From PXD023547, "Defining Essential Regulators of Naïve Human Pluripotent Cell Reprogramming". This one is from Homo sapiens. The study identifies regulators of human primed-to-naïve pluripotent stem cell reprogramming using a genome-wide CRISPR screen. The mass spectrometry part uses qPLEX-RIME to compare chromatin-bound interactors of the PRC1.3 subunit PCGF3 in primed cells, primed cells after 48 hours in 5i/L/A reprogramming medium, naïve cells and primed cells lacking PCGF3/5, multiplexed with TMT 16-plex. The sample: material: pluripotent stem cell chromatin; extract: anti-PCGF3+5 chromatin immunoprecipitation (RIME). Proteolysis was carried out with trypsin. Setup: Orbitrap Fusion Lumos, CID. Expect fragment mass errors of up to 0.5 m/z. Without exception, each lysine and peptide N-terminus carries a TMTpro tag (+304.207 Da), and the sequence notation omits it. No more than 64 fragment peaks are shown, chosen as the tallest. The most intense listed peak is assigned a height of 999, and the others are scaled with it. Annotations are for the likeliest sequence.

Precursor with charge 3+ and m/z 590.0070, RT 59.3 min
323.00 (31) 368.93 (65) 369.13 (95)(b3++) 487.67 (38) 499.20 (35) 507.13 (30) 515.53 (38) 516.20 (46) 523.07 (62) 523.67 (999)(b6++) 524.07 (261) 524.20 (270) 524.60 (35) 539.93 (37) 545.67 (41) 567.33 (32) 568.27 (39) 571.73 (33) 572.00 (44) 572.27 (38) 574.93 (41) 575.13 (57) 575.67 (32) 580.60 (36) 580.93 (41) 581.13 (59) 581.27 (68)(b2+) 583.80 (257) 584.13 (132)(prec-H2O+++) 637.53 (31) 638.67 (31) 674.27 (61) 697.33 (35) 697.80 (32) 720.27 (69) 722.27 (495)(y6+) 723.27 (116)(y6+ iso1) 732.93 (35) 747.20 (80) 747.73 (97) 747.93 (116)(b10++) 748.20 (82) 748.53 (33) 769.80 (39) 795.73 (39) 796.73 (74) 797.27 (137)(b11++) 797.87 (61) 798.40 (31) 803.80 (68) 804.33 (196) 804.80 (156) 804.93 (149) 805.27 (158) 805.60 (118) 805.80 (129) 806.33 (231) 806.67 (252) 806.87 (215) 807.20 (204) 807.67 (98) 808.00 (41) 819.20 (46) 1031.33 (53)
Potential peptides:
  YLRPPN(deam)TSLFVR | 0.95
Theoretical neutral mass: 1767.0004 Da
Intensity explained: 32%
Bonds covered: 5 of 11
From protein: Serine/arginine-rich splicing factor 10 (SRSF10, O75494)
Neutral mass: 1766.999 Da